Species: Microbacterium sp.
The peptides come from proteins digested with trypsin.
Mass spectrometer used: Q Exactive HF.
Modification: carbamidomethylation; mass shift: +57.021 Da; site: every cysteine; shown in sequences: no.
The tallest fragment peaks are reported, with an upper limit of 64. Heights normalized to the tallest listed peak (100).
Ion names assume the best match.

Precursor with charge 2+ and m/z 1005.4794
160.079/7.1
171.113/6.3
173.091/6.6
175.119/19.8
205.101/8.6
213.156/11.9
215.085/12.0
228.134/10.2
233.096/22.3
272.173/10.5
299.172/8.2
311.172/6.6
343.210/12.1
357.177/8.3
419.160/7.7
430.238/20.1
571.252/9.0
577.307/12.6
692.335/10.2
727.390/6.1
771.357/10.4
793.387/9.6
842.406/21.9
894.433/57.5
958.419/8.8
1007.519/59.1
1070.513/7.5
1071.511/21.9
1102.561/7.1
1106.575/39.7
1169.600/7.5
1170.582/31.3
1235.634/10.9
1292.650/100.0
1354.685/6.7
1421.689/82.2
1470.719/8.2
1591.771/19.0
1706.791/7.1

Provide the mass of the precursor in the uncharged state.
2008.944 Da [(m/z − 1.00728) × 2].

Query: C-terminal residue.
R = arginine.

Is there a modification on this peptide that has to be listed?
No, none.

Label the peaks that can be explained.
y1 = 175.119, y3 = 343.210, y4 = 430.238, y5 = 577.307, y6 = 692.335, y7 = 793.387, y8 = 894.433, y9 = 1007.519, y10 = 1106.575, y11 = 1235.634, y12 = 1292.650, y13 = 1421.689, y15 = 1591.771, y16 = 1706.791, b2 = 233.096, b4 = 419.160, b2-H2O = 215.085, b6-H2O = 571.252, a2 = 205.101, int GL = 171.113, int TA = 173.091, int ADGL = 357.177

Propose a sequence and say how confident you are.
MTADGLEGEVITTDFSPAR (prob. 99%)
Probably mixed in: GAVAAGLDAIVIDAPEGSEPR/2 at m/z 1004.52, with b3 = 228.134, y2 = 272.173, b4 = 299.172, y8 = 842.406, y10 = 1070.513